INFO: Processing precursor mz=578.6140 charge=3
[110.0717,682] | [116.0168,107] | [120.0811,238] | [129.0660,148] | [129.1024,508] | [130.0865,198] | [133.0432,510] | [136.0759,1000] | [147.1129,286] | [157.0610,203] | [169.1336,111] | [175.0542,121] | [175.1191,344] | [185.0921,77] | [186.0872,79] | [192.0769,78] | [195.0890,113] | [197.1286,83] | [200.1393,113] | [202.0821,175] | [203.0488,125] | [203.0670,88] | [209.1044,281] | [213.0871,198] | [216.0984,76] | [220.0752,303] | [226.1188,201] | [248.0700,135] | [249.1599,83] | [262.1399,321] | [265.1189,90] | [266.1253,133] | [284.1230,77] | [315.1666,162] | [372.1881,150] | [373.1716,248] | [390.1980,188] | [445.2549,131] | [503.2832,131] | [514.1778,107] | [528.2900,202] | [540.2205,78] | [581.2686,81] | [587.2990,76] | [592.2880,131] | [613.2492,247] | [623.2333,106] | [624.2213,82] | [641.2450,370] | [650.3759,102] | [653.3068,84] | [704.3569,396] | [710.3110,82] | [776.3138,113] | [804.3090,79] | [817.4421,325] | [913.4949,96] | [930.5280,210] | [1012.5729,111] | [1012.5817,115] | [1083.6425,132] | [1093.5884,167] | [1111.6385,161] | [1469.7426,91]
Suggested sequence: C[+57.0215]SQAGHYLLSNIQDK, very high, 99%
Modifications: carbamidomethylation on C1; Formula: C73H116N22O25S; Precursor mass error: -0.1 ppm; Intensity explained: 64%; Cleavages seen: 9 of 14; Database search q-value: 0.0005; Measured neutral mass: 1732.820 Da
Annotation:
[110.0717,682] "immonium H" | [116.0168,107] "unknown" | [120.0811,238] "unknown" | [129.0660,148] "int(AG)" | [129.1024,508] "y1-H2O" | [130.0865,198] "y1-NH3" | [133.0432,510] "a1" | [136.0759,1000] "immonium Y" | [147.1129,286] "y1" | [157.0610,203] "unknown" | [169.1336,111] "unknown" | [175.0542,121] "unknown" | [175.1191,344] "unknown" | [185.0921,77] "unknown" | [186.0872,79] "unknown" | [192.0769,78] "unknown" | [195.0890,113] "int(GH)" | [197.1286,83] "unknown" | [200.1393,113] "unknown" | [202.0821,175] "int(SN)" | [203.0488,125] "unknown" | [203.0670,88] "unknown" | [209.1044,281] "unknown" | [213.0871,198] "unknown" | [216.0984,76] "int(SQ)" | [220.0752,303] "a2" | [226.1188,201] "unknown" | [248.0700,135] "b2" | [249.1599,83] "unknown" | [262.1399,321] "y2" | [265.1189,90] "unknown" | [266.1253,133] "int(AGH)" | [284.1230,77] "unknown" | [315.1666,162] "int(LSN)" | [372.1881,150] "y3-H2O" | [373.1716,248] "y3-NH3" | [390.1980,188] "y3" | [445.2549,131] "unknown" | [503.2832,131] "y4" | [514.1778,107] "unknown" | [528.2900,202] "unknown" | [540.2205,78] "unknown" | [581.2686,81] "unknown" | [587.2990,76] "unknown" | [592.2880,131] "unknown" | [613.2492,247] "a6" | [623.2333,106] "b6-H2O" | [624.2213,82] "b6-NH3" | [641.2450,370] "b6" | [650.3759,102] "unknown" | [653.3068,84] "unknown" | [704.3569,396] "y6" | [710.3110,82] "unknown" | [776.3138,113] "a7" | [804.3090,79] "b7" | [817.4421,325] "y7" | [913.4949,96] "y8-NH3" | [930.5280,210] "y8" | [1012.5729,111] "unknown" | [1012.5817,115] "unknown" | [1083.6425,132] "unknown" | [1093.5884,167] "y9" | [1111.6385,161] "unknown" | [1469.7426,91] "y13-NH3"

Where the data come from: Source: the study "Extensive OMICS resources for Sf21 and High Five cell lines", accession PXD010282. The study's record names Spodoptera frugiperda and Trichoplusia ni. The sample was digested using trypsin. Peaks come from MaxQuant's processed lists, in which most multiply charged fragments are given as 1+.